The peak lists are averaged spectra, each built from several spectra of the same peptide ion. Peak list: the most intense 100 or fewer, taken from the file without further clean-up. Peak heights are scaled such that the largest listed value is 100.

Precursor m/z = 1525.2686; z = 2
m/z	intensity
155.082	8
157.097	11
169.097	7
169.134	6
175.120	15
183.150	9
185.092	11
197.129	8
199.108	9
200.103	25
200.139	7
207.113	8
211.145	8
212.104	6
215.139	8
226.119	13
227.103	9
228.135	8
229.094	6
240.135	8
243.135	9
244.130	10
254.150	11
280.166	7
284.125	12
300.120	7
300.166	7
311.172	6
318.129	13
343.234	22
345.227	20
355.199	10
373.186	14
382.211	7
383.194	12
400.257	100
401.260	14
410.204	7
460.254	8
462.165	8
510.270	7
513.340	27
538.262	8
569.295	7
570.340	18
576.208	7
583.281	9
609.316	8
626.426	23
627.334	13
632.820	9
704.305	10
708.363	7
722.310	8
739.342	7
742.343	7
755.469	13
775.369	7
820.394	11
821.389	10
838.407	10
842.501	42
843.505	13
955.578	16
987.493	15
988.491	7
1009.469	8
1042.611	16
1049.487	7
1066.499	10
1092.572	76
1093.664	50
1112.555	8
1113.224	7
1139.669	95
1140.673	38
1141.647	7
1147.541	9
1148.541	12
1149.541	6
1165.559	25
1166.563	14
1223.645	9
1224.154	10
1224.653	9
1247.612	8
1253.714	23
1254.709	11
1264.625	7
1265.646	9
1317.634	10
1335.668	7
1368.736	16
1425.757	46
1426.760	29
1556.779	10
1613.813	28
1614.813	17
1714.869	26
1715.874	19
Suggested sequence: FFNSVGGNVVAQVTGM[Oxidation]GDNPSLSELIGPVK
Match probability: 0.90
Other candidates: none in contention
Modified residues: oxidation on M16
Theoretical neutral mass: 3048.5226 Da
Cleavages seen: 12 of 29
Protein: ATP synthase gamma chain (atpG, P0ABA6)
Protein's organism: Escherichia coli
Marked peaks: {"343.234": "y3", "400.257": "y4", "513.340": "y5", "626.426": "y6", "755.469": "y7", "842.501": "y8", "955.578": "y9", "1042.611": "y10", "1139.669": "y11", "1253.714": "y12", "1368.736": "y13", "1425.757": "y14", "226.119": "internal SVG-H2O", "229.094": "internal GGN", "244.130": "internal SVG", "254.150": "internal GPV", "627.334": "internal PSLSEL", "401.260": "y4 iso1", "843.505": "y8 iso1", "1140.673": "y11 iso1", "1254.709": "y12 iso1", "1426.760": "y14 iso1"}

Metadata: organism=Escherichia coli. The fragments were produced by HCD.